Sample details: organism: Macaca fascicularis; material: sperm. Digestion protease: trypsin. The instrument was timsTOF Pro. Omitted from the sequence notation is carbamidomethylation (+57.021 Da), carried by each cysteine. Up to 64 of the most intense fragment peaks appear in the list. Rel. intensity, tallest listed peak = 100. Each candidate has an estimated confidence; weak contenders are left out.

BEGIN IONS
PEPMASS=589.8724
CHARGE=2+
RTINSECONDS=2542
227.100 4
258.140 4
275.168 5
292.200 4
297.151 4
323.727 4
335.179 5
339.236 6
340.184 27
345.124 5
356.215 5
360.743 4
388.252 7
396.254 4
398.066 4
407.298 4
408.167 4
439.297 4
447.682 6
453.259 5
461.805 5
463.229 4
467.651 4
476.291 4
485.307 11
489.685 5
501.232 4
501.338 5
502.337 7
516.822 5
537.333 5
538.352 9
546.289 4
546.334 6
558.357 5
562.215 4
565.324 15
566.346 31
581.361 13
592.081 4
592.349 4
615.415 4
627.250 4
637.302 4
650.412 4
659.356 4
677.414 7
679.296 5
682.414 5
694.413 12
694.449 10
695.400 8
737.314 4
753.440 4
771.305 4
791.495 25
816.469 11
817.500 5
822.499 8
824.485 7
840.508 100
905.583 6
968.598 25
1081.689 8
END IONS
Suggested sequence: PLKPEIILQK
ID confidence: 99%
Close rivals: n/a
Modifications: none; Elemental formula: C56H99N13O14; Precursor error: -11.2 ppm; Share of listed intensity explained: 56%; Backbone bonds with an ion: 8 of 9; Observed mass: 1177.730 Da; Residues whose order the peaks leave open: P4-E5
Peak assignments:
275.168 y2
388.252 y3
501.338 y4
840.508 y7
968.598 y8
1081.689 y9
339.236 b3
565.324 b5
791.495 b7
396.254 b7^2+
516.822 b9^2+
258.140 y2-NH3
822.499 y7-H2O
476.291 y8-NH3^2+
537.333 a5
581.361 prec-NH3^2+
227.100 int PE
340.184 int PEI
356.215 int EII
566.346 int PEIIL